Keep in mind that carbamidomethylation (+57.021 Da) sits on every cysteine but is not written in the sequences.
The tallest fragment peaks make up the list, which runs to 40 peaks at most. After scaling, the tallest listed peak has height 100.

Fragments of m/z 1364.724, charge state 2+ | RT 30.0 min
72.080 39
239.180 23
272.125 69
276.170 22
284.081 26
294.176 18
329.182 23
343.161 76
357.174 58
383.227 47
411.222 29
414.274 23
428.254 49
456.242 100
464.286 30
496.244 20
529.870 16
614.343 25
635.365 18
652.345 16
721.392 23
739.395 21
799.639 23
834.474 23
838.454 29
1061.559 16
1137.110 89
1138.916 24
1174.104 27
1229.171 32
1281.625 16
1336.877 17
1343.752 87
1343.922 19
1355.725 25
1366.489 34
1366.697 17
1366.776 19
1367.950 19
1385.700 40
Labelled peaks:
y2 +FK 294.176
y7 834.474
y12 1343.752
y21^2+ 1137.110
y23^2+ +AI 1229.171
b3 +VGD 272.125
b4 +A 343.161
b5 +I 456.242
b8 +PSV 739.395
b9 +V 838.454
b14 1385.700
b21^2+ 1061.559
y2-H2O 276.170
b8-H2O 721.392
precursor-H2O^2+ 1355.725
internal GDAI 357.174
internal PSVV 383.227
V immonium 72.080
Peptide: VGDAIPSVVVFEGDPANKVNLAELFK (0.90)
Modifications: none; Molecular formula: C125H198N30O38; Theoretical neutral mass: 2727.4483 Da; Explained intensity: 61%; Bond coverage: 9 of 25

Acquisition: Organism(s): Equus caballus. Conditions of this sample: material: spermatozoa; method: reversed-phase UHPLC, positive ESI, Q-TOF, auto MS/MS, label-free. Protease for the digest: trypsin. Peptide fragmentation: CID.